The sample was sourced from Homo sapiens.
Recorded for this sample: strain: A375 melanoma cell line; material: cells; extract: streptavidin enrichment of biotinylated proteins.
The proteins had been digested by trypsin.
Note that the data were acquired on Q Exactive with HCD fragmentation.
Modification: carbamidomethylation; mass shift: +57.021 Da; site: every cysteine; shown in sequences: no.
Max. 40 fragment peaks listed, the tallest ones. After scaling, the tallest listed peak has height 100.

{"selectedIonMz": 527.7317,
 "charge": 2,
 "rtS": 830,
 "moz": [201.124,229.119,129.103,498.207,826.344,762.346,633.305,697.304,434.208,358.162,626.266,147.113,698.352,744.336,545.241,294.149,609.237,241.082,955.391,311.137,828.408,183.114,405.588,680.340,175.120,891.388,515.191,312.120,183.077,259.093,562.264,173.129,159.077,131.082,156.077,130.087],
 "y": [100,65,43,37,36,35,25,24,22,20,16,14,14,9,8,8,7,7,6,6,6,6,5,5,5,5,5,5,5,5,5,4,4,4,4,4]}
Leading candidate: VEEAQGM[Oxidation]M[Oxidation]K
Certainty: 99%
Close rivals: none
Theoretical neutral mass: 1053.4471 Da
Precursor mass error: +1.7 ppm
Share of listed intensity explained: 84%
Species: Homo sapiens
Fragment assignments: 129.103 is y1-H2O; 130.087 is y1-NH3; 147.113 is y1; 201.124 is a2; 229.119 is b2; 241.082 is int. EE-H2O; 259.093 is int. EE; 294.149 is y2; 358.162 is b3; 434.208 is y4-CH4SO; 498.207 is y4; 562.264 is y5-CH4SO; 609.237 is y5-NH3; 626.266 is y5; 633.305 is y6-CH4SO; 697.304 is y6; 762.346 is y7-CH4SO; 826.344 is y7; 891.388 is y8-CH4SO; 955.391 is y8